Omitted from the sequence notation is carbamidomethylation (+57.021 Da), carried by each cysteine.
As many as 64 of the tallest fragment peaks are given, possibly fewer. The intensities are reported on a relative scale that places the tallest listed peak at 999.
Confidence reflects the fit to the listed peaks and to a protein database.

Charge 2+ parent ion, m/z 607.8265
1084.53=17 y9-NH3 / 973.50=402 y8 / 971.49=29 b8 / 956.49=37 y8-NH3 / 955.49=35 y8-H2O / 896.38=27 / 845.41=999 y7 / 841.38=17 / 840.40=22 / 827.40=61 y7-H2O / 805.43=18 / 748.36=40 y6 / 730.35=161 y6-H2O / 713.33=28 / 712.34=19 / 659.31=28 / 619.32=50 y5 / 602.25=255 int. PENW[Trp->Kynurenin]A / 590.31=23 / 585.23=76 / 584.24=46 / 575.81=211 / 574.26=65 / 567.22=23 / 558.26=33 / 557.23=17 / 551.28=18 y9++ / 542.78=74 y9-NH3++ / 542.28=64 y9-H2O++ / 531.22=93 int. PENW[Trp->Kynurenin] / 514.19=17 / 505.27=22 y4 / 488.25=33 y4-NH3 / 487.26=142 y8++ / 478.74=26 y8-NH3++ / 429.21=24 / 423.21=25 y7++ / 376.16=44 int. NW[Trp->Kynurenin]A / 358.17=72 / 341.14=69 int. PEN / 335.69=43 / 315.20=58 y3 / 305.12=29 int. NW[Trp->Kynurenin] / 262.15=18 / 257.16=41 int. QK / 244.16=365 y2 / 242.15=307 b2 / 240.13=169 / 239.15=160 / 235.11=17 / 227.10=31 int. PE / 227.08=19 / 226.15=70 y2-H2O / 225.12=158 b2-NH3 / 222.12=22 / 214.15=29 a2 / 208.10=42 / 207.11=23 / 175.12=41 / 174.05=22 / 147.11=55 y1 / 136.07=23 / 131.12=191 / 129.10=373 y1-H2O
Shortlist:
#1 IQKPENW[Trp->Kynurenin]APK: 0.90
Formula: C55H87N15O16
Mass error: -5.8 ppm
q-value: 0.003
Observed mass: 1213.638 Da
Order taken from the database: none

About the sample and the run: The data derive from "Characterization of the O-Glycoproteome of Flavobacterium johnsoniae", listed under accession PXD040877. The material is from Flavobacterium johnsoniae UW101. Experimental condition: strain: UW101; material: soluble fraction; extract: SDS-PAGE gel bands, trypsin digest. Digestion enzyme: trypsin. MS used: Orbitrap Fusion Lumos.